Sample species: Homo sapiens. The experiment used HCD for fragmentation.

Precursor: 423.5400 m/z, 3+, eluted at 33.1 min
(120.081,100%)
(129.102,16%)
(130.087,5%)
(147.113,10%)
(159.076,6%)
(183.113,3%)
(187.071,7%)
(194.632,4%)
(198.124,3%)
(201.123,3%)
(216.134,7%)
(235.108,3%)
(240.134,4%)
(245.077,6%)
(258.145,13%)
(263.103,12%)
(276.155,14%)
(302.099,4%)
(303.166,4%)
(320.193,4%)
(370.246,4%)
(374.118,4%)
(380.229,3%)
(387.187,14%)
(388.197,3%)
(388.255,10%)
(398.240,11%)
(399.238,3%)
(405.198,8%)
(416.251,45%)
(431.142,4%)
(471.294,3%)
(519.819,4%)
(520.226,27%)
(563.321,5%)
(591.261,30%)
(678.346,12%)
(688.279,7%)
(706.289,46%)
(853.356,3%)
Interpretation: KSSIFDADEEK (99%)
Modified residues: none
Chemical formula: C54H85N13O22
Monoisotopic mass: 1267.5932 Da
Share of listed intensity explained: 93%
Protein: ADP-ribosylation factor-binding protein GGA2 (GGA2, Q9UJY4)
Position in protein: 181-191
Protein's organism: Homo sapiens
Measured neutral mass: 1267.598 Da
Order taken from the database: K1-S2
Peak identities: 147.113 (y1), 276.155 (y2), 405.198 (y3), 520.226 (y4), 591.261 (y5), 706.289 (y6), 853.356 (y7), 216.134 (b2), 303.166 (b3), 416.251 (b4), 563.321 (b5), 678.346 (b6), 129.102 (y1-H2O), 130.087 (y1-NH3), 258.145 (y2-H2O), 387.187 (y3-H2O), 688.279 (y6-H2O), 198.124 (b2-H2O), 398.240 (b4-H2O), 388.255 (a4), 159.076 (DA-CO internal), 183.113 (SI-H2O internal), 187.071 (DA internal), 201.123 (SI internal), 235.108 (FD-CO internal), 245.077 (DE internal), 263.103 (FD internal), 302.099 (DAD internal), 374.118 (DEE internal), 431.142 (DADE internal), 120.081 (F immonium)